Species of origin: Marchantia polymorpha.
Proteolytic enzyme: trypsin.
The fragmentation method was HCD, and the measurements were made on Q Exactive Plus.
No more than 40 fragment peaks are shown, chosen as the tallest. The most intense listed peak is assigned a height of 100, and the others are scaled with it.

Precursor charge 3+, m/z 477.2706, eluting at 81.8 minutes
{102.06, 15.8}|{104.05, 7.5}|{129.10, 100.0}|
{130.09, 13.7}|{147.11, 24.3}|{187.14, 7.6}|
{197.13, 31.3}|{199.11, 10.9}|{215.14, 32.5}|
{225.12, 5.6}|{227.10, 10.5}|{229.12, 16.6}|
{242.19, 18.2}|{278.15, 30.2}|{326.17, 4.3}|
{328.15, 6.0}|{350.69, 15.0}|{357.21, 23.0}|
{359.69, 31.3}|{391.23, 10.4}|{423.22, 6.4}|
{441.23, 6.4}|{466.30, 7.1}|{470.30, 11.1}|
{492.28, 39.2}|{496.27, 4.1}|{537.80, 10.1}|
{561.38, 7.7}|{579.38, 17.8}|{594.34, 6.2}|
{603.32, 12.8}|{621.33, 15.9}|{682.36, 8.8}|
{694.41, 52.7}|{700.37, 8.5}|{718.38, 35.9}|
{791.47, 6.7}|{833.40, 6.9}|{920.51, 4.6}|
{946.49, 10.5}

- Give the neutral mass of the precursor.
  1428.790 Da. Working: subtract the proton mass 1.00728 from the m/z, then multiply by 3.

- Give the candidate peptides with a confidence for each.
  ELLKLDPETLMK
Conf.: 0.99
Next best: none

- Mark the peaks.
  {"y1-H2O": 129.10, "b6-H2O": 694.41, "y4": 492.28, "y6": 718.38, "a2": 215.14, "y6++": 359.69, "y2": 278.15, "y1": 147.11, "internal-KLD": 357.21, "internal-LK": 242.19, "b5-H2O": 579.38, "internal-LD": 229.12, "y5": 621.33, "a1": 102.06, "y6-H2O++": 350.69, "y1-NH3": 130.09, "y5-H2O": 603.32, "internal-LKLD": 470.30, "internal-PE-CO": 199.11, "internal-PE": 227.10, "y8": 946.49, "y3": 391.23, "y9++": 537.80, "y6-H2O": 700.37, "immonium M": 104.05, "b4-H2O": 466.30, "y7": 833.40, "b7-H2O": 791.47, "internal-PETL": 441.23, "y10++": 594.34, "internal-PET": 328.15, "b2-H2O": 225.12, "b8-H2O": 920.51, "internal-LDP": 326.17}

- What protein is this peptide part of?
  acetyl-CoA carboxytransferase (AXG93_223s1210, A0A176W7B8), residues 504 to 515.

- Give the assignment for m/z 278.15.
  m/z 278.15 is identified as y2, representing the last 2 residues (MK), charge 1+.

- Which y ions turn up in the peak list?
  y1, y2, y3, y4, y5, y6, y7, y8, y9 and y10.